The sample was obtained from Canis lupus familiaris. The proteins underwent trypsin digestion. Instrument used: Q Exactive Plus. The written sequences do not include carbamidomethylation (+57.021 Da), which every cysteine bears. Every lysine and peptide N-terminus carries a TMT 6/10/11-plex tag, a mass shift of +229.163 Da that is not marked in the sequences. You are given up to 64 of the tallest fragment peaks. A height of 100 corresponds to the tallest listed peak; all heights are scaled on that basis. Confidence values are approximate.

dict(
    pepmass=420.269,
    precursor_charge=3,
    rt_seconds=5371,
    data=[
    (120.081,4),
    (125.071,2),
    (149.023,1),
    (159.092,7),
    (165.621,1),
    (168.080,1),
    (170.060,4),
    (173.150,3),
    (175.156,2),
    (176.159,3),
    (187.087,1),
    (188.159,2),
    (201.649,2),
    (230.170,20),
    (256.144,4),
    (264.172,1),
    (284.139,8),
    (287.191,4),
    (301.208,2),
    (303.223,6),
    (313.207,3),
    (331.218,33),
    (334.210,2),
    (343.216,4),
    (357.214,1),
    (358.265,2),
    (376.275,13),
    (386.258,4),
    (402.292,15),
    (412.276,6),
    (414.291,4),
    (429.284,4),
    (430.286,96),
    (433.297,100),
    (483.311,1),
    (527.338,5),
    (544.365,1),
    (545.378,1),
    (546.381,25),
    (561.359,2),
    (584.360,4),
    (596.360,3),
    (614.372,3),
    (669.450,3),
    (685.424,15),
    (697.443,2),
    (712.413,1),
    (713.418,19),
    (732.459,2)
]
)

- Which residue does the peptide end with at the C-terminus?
  The residue is lysine (K).

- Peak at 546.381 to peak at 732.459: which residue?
  The interval measures 186.078 and matches tryptophan (W), residue mass 186.079.

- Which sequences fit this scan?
  TVPWLGK (very strong, 99%)

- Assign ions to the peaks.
  433.297 [y2], 430.286 [b2], 331.218 [b1], 546.381 [y3], 230.170 [intact tag], 713.418 [b4], 402.292 [a2], 685.424 [a4], 376.275 [y1], 284.139 [int(PW)], 159.092 [imm. W], 303.223 [a1], 412.276 [b2-H2O], 527.338 [b3], 256.144 [int(PW-CO)], 732.459 [y4], 358.265 [y1-H2O]

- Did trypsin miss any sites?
  It has none.

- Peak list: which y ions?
  y1, y2, y3 and y4.

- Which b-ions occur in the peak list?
  b1, b2, b3 and b4.

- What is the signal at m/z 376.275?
  That's y1 at m/z 376.275, in other words the last residue (K), charge 1+.